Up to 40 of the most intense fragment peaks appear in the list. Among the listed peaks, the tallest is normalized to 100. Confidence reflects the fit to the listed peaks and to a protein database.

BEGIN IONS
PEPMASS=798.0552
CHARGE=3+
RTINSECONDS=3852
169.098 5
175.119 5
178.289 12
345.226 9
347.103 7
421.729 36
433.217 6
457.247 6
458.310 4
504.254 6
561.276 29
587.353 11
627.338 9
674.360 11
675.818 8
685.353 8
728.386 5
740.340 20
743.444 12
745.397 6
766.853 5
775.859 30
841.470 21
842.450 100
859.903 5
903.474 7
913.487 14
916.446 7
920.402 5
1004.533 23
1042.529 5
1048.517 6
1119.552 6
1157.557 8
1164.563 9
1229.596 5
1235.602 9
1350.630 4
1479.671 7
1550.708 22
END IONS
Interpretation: RGWQVTLYC[Carbamidomethyl]ADEAPALGASGNR (prob. 0.99)
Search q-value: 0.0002
Protein match: tRNA 5-methylaminomethyl-2-thiouridine biosynthesis bifunctional protein MnmC (mnmC, Q8XCQ7)
Position in protein: 286-307
Measured neutral mass: 2391.144 Da
Residues whose order the peaks leave open: R1-V5, S19-N21
Peaks accounted for: 842.450 (y(9)), 421.729 (y(9)²⁺), 775.859 (b(13)²⁺), 561.276 (y(6)), 1004.533 (b(8)), 1550.708 (b(13)), 841.470 (b(7)), 740.340 (b(12)²⁺), 913.487 (y(10)), 674.360 (y(7)), 1235.602 (b(10)), 1164.563 (b(9)), 627.338 (b(5)), 1157.557 (y(12)), 675.818 (b(11)²⁺), 916.446 (b(16)²⁺), 347.103 (internal C[Carbamidomethyl]AD), 1479.671 (b(12)), 745.397 (y(8)), 433.217 (y(4)), 457.247 (y(10)²⁺), 504.254 (y(5)), 1042.529 (y(11)), 766.853 (b(13)-H2O²⁺), 169.098 (internal AP), 175.119 (y(1)), 728.386 (b(6)), 859.903 (b(15)²⁺), 1350.630 (b(11))

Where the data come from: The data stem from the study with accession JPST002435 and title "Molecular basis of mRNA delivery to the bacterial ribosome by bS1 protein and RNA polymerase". The analysed material came from Escherichia coli. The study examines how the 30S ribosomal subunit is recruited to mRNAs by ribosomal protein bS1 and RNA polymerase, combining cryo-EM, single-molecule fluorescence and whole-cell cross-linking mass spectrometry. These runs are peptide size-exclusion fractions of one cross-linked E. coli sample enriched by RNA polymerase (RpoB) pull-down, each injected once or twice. Experimental condition: fraction: peptide SEC fraction 9. Protease used: trypsin. Spectra from Orbitrap Fusion Lumos, fragmentation method HCD.